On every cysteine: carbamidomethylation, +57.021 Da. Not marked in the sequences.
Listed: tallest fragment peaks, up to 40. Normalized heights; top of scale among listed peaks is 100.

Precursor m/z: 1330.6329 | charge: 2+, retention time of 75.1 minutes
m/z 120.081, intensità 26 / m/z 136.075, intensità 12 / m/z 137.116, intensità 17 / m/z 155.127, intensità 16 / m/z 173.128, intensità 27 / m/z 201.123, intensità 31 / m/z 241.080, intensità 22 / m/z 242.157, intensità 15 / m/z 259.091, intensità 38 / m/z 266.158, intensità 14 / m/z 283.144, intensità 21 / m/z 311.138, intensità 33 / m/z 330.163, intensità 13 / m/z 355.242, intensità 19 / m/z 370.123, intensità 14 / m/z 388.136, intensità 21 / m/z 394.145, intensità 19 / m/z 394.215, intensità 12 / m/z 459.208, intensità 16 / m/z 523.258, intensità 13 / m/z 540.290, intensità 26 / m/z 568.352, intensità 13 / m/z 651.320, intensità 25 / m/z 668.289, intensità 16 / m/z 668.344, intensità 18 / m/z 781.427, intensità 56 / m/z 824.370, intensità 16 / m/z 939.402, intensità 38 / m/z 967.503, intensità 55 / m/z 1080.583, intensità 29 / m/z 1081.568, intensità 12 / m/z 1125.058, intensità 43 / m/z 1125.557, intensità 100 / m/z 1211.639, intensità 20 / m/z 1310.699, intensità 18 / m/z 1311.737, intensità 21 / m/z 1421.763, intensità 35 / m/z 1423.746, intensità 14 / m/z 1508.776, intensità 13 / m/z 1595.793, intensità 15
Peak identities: imm(F) = 120.081; y1-H2O+ = 137.116; y1+ = 155.127; a2+ = 173.128; b2+ = 201.123; int EE-H2O = 241.080; int EE = 259.091; y2-NH3+ = 266.158; b3+ = 330.163; int EEE-H2O = 370.123; int EEE = 388.136; y3-H2O+ = 394.215; b4+ = 459.208; y4-NH3+ = 523.258; y4+ = 540.290; y5-NH3+ = 651.320; y5+ = 668.344; y6+ = 781.427; y7+ = 967.503; y8+ = 1080.583; y9+ = 1211.639; y11+ = 1421.763; y12+ = 1508.776
Rank 1: TVEEEESNFSSPLMLWLQQEQK(+8.01)
Confidence: near certain
Mods: a heavy SILAC label on K22 | Theoretical neutral mass: 2659.2567 Da | Bond coverage: 12 of 21 | Organism: Homo sapiens | Residues the ladder does not order: T1-V2, E5-S10, P12-L13, Q19-Q21

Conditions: Taxon: Homo sapiens. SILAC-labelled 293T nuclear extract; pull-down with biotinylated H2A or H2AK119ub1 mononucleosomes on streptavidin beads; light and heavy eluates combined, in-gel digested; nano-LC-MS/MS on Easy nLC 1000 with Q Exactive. Conditions of this sample: strain: HEK293T; material: nuclear extract pull-down; extract: mononucleosome pull-down, in-gel digest; bait: H2AK119ub1 mononucleosome and unmodified H2A mononucleosome mixed. For digestion, trypsin was used. Instrument = Q Exactive; fragmentation = HCD.